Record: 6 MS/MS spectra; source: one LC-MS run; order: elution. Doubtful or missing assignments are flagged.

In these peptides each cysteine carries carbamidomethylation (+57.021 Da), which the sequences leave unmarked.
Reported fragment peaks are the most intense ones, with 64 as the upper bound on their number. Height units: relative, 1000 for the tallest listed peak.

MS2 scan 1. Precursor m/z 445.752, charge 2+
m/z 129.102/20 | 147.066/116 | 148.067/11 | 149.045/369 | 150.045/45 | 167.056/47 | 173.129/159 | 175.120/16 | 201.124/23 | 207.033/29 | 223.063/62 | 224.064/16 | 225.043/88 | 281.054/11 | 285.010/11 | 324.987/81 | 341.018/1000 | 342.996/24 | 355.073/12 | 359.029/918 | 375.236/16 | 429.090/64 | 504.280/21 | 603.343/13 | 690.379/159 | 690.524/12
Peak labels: 173.13 (a2); 175.12 (y1); 201.12 (b2); 375.24 (y3); 504.28 (y4); 603.34 (y5); 690.38 (y6)
Likeliest peptide: TVSVEVTR [85%]; alternatively another sequence or form [15%]
Mods: none; Bond coverage: 5 of 7; Precursor neutral mass: 889.489 Da

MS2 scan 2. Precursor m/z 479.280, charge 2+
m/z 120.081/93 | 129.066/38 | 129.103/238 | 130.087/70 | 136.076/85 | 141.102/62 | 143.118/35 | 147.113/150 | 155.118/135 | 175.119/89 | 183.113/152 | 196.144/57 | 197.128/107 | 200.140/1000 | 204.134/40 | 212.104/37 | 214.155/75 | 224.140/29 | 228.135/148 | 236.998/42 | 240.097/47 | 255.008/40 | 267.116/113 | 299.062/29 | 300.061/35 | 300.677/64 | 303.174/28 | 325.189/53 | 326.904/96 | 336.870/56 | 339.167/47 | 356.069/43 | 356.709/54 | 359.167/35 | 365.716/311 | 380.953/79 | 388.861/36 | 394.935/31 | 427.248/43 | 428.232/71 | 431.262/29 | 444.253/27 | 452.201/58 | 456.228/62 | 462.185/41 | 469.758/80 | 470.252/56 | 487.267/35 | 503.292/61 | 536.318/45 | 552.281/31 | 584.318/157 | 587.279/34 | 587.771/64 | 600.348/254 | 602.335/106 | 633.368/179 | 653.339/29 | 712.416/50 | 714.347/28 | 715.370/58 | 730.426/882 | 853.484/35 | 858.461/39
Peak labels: -
Likeliest peptide: unidentified
Precursor neutral mass: 956.545 Da

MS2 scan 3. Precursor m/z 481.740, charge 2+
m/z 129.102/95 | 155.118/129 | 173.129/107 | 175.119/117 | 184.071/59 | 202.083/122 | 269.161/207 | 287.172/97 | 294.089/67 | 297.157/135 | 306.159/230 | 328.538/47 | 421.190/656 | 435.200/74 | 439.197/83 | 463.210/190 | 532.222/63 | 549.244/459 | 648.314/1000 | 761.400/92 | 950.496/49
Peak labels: 175.12 (y1); 184.07 (b3-H2O); 202.08 (b3); 297.16 (b4-H2O); 306.16 (y2); 435.20 (y3); 532.22 (y4-NH3); 549.24 (y4); 648.31 (y5); 761.40 (y6)
Likeliest peptide: GGSIVNEMR [99%]
Mods: none; Bond coverage: 6 of 8; Precursor neutral mass: 961.465 Da

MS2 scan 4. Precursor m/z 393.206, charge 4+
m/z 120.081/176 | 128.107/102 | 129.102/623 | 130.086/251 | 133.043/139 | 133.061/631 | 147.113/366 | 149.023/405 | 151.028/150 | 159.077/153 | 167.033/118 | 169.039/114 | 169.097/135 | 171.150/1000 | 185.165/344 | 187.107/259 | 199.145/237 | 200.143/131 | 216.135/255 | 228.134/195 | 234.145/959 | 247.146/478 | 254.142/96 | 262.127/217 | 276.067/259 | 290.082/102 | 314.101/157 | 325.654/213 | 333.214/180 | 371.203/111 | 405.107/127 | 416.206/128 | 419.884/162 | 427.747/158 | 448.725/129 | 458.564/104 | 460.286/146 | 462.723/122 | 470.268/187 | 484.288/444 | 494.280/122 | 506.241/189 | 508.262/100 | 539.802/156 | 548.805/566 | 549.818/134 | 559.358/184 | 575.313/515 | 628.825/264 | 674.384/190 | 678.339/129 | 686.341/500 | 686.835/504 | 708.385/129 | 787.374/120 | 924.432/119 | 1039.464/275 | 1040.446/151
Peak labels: 129.10 (y1-H2O); 130.09 (y1-NH3); 133.04 (imm C(cam)); 147.11 (y1); 171.15 (a2); 199.15 (b2); 216.14 (y2-H2O); 234.15 (y2); 333.21 (y3); 371.20 (y6²⁺); 405.11 (int. DCE); 427.75 (y7²⁺); 470.27 (y4); 484.29 (y8²⁺); 508.26 (int. RDHV); 539.80 (y9-H2O²⁺); 548.81 (y9²⁺); 628.83 (y10²⁺); 686.34 (y11²⁺)
Likeliest peptide: VVDCEIIRDHVSK [99%]
Mods: only the fixed ones; Bond coverage: 10 of 12; Precursor neutral mass: 1568.795 Da

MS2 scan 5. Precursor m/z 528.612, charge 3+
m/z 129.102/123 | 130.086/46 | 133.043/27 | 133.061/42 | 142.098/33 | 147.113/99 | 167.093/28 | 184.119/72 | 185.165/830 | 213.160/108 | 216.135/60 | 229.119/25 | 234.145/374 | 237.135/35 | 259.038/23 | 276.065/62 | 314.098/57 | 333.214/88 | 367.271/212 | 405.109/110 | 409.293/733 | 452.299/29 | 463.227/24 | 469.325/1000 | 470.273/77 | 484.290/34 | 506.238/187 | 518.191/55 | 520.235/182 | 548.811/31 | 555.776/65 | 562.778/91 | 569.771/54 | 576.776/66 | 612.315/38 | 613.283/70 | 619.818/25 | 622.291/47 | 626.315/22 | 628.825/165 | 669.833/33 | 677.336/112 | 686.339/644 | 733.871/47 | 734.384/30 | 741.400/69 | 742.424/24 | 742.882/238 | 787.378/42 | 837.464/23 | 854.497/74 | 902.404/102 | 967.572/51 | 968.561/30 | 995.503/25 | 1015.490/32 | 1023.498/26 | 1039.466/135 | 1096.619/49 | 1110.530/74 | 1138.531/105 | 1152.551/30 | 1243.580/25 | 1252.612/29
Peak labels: 129.10 (y1-H2O); 130.09 (y1-NH3); 133.04 (imm C(cam)); 147.11 (y1); 185.17 (a2); 213.16 (b2); 612.32 (b10²⁺); 613.28 (y10-H2O²⁺); 622.29 (y10²⁺); 669.83 (b11²⁺); 677.34 (y11-H2O²⁺); 686.34 (y11²⁺); 733.87 (y12-H2O²⁺); 742.88 (y12²⁺); 1243.58 (y10)
Likeliest peptide: VLKLGYNFQCDVK [55%]; alternatively another sequence or form [45%]
Precursor neutral mass: 1582.814 Da

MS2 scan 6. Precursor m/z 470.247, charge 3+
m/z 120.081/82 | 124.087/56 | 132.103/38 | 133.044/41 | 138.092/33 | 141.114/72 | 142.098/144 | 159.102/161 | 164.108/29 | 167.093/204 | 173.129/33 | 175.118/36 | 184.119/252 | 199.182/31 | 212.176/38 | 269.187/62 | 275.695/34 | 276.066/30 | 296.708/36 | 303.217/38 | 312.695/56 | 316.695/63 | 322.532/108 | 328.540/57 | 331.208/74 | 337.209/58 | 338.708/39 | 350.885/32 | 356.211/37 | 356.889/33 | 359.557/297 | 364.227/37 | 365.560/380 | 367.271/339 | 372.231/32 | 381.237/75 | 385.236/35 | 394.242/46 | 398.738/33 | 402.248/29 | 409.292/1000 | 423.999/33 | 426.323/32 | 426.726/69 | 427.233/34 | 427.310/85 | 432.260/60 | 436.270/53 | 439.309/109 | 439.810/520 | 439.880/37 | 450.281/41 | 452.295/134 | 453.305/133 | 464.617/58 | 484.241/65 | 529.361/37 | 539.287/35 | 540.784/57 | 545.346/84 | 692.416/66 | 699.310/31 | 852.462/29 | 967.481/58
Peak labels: 120.08 (imm F); 133.04 (imm C(cam)); 175.12 (y1); 303.22 (y2); 426.73 (y6²⁺); 432.26 (y3); 484.24 (y7²⁺); 539.29 (b5-H2O); 540.78 (y8²⁺); 545.35 (y4); 692.42 (y5); 967.48 (y7)
Likeliest peptide: QSLIDCFLEKR [90%]
Mods: only the fixed ones; Bond coverage: 8 of 10; Precursor neutral mass: 1407.719 Da

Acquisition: Sample conditions: organism: Nicotiana benthamiana. enzyme=trypsin. Spectra were acquired by HCD fragmentation; the instrument was Orbitrap Exploris 480.